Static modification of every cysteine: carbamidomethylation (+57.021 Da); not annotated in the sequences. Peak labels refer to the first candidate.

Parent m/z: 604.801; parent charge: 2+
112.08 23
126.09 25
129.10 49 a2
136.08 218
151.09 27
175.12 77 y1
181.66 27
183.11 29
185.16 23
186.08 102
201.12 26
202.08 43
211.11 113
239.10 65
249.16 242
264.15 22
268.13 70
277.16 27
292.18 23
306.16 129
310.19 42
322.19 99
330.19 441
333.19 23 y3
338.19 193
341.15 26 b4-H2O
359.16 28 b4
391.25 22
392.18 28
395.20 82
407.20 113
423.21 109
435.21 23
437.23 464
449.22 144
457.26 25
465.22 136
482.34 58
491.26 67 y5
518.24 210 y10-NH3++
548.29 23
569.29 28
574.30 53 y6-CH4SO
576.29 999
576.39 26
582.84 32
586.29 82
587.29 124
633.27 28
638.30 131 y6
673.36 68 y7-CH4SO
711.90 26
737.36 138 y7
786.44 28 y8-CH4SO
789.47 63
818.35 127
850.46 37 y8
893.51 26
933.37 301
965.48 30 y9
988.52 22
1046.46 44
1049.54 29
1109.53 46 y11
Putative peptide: VGSDLVM[Oxidation]SASAR 0.90
Calculated mass: 1207.5867 Da | Explained intensity: 16% | Bond coverage: 8 of 11 | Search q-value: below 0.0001 | Measured neutral mass: 1207.587 Da | Residues the ladder does not order: G2-S3, S8-A9, S10-A11

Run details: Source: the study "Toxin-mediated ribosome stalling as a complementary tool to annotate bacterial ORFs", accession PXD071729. The sample originates from Mycobacterium tuberculosis H37Rv. Cultures induced with anhydrotetracycline 36 h, labelled with azidohomoalanine 12 h; newly synthesized proteins captured on alkyne click-chemistry resin, on-column trypsin digestion; label-free LC-MS/MS on Orbitrap Eclipse. The enzyme used for digestion was trypsin. Data acquired on Orbitrap Eclipse.